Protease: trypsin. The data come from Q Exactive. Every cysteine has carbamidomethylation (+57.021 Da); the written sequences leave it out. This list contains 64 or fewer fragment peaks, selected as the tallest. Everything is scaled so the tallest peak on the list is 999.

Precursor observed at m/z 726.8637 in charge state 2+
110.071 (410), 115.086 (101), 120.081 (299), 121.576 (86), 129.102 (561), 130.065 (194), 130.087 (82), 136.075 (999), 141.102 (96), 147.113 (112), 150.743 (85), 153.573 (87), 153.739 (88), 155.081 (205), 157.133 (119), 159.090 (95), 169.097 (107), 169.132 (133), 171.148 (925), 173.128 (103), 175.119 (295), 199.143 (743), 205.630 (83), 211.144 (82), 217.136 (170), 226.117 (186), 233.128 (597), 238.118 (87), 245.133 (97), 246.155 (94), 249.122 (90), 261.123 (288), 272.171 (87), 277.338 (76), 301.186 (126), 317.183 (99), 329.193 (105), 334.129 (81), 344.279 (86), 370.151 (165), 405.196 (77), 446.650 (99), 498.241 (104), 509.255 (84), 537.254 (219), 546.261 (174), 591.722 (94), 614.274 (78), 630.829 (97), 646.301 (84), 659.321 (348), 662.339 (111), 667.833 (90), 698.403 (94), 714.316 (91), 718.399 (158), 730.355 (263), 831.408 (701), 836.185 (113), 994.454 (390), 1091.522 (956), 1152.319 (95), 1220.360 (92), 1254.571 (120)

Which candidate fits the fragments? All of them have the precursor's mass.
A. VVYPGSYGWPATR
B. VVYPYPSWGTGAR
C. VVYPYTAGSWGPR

C, namely VVYPYTAGSWGPR. Matched b and y ion counts: 6 for A, 8 for B and 11 for C.

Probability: 0.99
Ions assigned: 136.075 = Imm-Y; 155.081 = internal GP; 159.090 = Imm-W; 171.148 = a2; 175.119 = y1; 199.143 = b2; 233.128 = internal YP-CO; 261.123 = internal YP; 272.171 = y2; 329.193 = y3; 498.241 = y4-NH3; 537.254 = y10-H2O++; 546.261 = y10++; 659.321 = y6; 730.355 = y7; 831.408 = y8; 994.454 = y9; 1091.522 = y10; 1254.571 = y11